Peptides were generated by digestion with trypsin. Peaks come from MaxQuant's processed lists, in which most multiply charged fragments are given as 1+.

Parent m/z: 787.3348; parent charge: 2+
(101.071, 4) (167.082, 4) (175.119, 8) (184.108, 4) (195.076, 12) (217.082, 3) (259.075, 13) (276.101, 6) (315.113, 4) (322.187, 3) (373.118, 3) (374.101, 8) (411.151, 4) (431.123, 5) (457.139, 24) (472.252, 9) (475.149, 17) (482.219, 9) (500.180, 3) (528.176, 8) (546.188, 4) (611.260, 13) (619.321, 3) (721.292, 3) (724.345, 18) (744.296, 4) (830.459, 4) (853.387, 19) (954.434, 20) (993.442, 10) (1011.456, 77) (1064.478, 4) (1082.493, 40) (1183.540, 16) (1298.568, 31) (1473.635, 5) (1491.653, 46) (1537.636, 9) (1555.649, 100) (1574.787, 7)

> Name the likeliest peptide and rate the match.
QM[Oxidation]DTAGTELEC[Carbamidomethyl]FR, probability 99%

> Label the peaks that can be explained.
{"y8": 1011.456, "y9": 1082.493, "y11": 1298.568, "y7": 954.434, "y6": 853.387, "y5": 724.345, "b4-NH3": 475.149, "y10": 1183.540, "b2-NH3": 259.075, "y4": 611.260, "y8-H2O": 993.442, "y3": 482.219, "b3-NH3": 374.101, "y1": 175.119, "b2": 276.101, "a1": 101.071, "y9-H2O": 1064.478, "b5-NH3": 546.188, "y2": 322.187, "b3-H2O": 373.118, "int. DT": 217.082}

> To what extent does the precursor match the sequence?
Calc. m/z 787.3347, error +0.1 ppm.